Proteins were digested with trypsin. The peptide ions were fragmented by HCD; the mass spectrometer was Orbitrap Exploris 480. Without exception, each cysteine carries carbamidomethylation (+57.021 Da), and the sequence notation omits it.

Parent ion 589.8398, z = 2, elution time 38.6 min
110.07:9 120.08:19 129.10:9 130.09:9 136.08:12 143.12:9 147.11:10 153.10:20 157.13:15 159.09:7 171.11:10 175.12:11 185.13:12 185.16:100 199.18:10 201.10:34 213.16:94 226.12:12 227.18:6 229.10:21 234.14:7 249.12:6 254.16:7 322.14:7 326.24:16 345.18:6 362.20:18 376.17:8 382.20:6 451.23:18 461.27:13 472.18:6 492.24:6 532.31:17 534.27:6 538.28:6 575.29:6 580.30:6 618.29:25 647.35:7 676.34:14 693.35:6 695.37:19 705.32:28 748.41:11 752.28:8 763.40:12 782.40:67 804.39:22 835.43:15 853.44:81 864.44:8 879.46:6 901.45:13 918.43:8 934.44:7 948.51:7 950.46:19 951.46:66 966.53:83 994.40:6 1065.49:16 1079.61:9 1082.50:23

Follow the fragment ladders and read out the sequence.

Neutral mass 1177.665 Da (precursor m/z 589.8398, 2+).

y series, C-terminal end first, starting from the mass of water plus a proton (19.018):
y1 147.11: +128.09 = K
y2 234.14: +87.03 = S
y3 362.20: +128.06 = Q
y4 461.27: +99.07 = V
y5 532.31: +71.04 = A
y6 695.37: +163.06 = Y
y7 782.40: +87.03 = S
y8 853.44: +71.04 = A
y9 966.53: +113.09 = L/I
y10 1079.61: +113.08 = L/I
From the end of the y ladder to the whole peptide (MH+): 99.06 = V

From a start of one proton (1.007), the b ions read from the N-terminal end:
b2 213.16: +212.15 = a mass that would fit L/I + V
b3 326.24: +113.08 = L/I

The matching sequence is VLLASYAVQSK, which has a calculated mass of 1177.671 Da. The steps do not tell L from I, so the letters chosen there are not shown by the ladders.

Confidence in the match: secure, 99%
Fragment ions: 129.10 (y(1)-H2O); 130.09 (y(1)-NH3); 136.08 (imm(Y)); 143.12 (int. AV-CO); 147.11 (y(1)); 157.13 (int. LA-CO); 171.11 (int. AV); 185.13 (int. LA); 185.16 (a(2)); 199.18 (int. LL-CO); 213.16 (b(2)); 227.18 (int. LL); 234.14 (y(2)); 322.14 (int. ASY); 326.24 (b(3)); 345.18 (y(3)-NH3); 362.20 (y(3)); 461.27 (y(4)); 532.31 (y(5)); 695.37 (y(6)); 782.40 (y(7)); 835.43 (y(8)-H2O); 853.44 (y(8)); 948.51 (y(9)-H2O); 966.53 (y(9)); 1079.61 (y(10))